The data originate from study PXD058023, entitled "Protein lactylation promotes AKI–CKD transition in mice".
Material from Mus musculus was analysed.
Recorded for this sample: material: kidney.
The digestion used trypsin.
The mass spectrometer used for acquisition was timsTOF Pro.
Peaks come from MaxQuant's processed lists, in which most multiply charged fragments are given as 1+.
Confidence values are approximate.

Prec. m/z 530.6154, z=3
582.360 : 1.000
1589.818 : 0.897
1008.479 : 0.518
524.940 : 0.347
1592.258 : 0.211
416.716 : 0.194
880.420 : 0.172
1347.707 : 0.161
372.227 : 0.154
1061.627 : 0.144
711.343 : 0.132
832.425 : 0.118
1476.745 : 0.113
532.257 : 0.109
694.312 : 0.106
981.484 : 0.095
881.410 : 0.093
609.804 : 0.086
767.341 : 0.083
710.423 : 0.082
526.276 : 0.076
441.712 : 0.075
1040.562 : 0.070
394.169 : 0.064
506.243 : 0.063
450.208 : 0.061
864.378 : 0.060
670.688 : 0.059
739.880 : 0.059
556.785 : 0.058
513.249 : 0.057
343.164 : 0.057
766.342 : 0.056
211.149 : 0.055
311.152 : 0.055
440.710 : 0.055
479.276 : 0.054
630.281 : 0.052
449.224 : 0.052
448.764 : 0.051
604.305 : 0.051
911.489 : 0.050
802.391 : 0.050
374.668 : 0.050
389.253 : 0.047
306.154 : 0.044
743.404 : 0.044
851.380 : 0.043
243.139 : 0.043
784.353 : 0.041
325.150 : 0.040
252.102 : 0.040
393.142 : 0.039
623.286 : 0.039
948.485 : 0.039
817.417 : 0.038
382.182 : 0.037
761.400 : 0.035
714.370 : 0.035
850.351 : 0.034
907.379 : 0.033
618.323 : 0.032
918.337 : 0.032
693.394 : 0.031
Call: IEEHNAK[Carboxymethyl]QPLPQK
Probability: 0.75
Measured neutral mass: 1588.824 Da
Ion assignments: y3+ at 372.227, y5+ at 582.360, y6+ at 710.423, y7++ at 448.764, y11+ at 1347.707, y12+ at 1476.745, b2+ at 243.139, b5+ at 623.286, b6+ at 694.312, b7+ at 880.420, b7++ at 440.710, b8+ at 1008.479, b10++ at 609.804, y6-NH3+ at 693.394, precursor-NH3+++ at 524.940